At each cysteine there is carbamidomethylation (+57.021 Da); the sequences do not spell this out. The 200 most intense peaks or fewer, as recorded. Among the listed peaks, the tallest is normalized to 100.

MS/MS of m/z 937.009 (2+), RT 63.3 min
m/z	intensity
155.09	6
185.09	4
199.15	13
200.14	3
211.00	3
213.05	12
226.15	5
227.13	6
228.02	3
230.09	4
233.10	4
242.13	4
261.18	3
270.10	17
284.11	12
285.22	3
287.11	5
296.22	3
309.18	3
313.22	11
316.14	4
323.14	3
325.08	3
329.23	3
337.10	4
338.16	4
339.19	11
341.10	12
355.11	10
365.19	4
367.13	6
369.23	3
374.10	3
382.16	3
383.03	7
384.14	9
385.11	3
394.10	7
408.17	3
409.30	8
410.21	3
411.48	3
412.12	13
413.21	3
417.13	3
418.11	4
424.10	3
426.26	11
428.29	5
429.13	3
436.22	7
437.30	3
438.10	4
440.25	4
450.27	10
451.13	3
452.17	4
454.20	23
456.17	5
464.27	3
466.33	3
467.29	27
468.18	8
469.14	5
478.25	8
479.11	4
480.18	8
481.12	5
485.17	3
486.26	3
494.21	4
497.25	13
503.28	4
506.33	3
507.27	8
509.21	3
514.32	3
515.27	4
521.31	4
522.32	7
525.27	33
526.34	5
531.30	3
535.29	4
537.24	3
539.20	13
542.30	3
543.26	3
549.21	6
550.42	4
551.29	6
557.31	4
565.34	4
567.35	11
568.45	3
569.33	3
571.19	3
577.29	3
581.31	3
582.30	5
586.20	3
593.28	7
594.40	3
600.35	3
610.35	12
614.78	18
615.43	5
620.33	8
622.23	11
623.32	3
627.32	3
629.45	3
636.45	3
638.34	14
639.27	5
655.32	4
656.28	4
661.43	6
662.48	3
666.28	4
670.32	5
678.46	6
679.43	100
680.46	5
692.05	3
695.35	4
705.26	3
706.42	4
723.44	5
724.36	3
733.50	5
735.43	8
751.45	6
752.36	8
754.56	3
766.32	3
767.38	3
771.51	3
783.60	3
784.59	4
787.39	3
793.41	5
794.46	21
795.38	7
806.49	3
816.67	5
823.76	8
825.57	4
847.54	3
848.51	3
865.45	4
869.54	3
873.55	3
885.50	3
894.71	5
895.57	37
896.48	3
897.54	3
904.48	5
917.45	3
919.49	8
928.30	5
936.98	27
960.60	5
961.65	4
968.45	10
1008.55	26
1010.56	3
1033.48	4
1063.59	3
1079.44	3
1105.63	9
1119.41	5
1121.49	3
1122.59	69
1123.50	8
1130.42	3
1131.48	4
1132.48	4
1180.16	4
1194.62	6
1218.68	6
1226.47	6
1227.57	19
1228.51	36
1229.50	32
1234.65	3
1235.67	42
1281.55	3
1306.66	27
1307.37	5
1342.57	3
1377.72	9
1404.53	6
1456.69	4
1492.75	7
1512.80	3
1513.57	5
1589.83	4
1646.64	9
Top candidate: LLGPDAAINLTDPDGALAK[+8.0142] [confident]
Modified residues: a heavy SILAC label on K19
Matched intensity: 39%
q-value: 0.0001
Protein match: Dynactin subunit 2 (DCTN2, Q13561)
Observed mass: 1872.003 Da
Order not shown by the fragments: G15-A16
What each peak is:
| m/z | ion |
|---|---|
| 155.09 | y1 |
| 199.15 | a2 |
| 226.15 | y2 |
| 227.13 | b2 |
| 284.11 | b3 |
| 339.19 | y3 |
| 450.27 | y5-NH3 |
| 451.13 | y5-NH3 M+1 |
| 467.29 | y5 |
| 478.25 | b5-H2O |
| 549.21 | b6-H2O |
| 565.34 | y6-NH3 |
| 567.35 | b6 |
| 568.45 | b6 M+1 |
| 582.30 | y6 |
| 610.35 | a7 |
| 620.33 | b7-H2O |
| 638.34 | b7 |
| 639.27 | b7 M+1 |
| 679.43 | y7 |
| 680.46 | y7 M+1 |
| 723.44 | a8 |
| 733.50 | b8-H2O |
| 751.45 | b8 |
| 794.46 | y8 |
| 847.54 | b9-H2O |
| 865.45 | b9 |
| 895.57 | y9 |
| 896.48 | y9 M+1 |
| 960.60 | b10-H2O |
| 1008.55 | y10 |
| 1105.63 | y11-NH3 |
| 1122.59 | y11 |
| 1123.50 | y11 M+1 |
| 1194.62 | b12 |
| 1218.68 | y12-NH3 |
| 1235.67 | y12 |
| 1306.66 | y13 |
| 1377.72 | y14 |
| 1492.75 | y15 |
| 1589.83 | y16 |

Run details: Sampled organism(s): Homo sapiens. Sample details: strain: HEK293 Flp-In T-REx; material: whole cell lysate; medium: SILAC DMEM high glucose with 10% dialyzed FBS; time: 72 h after siRNA transfection; silac mix: TRABD siRNA versus non-targeting siRNA. The digestion used trypsin. Which instrument and fragmentation? Orbitrap Ascend and HCD. Fragment tolerance: 0.5 m/z.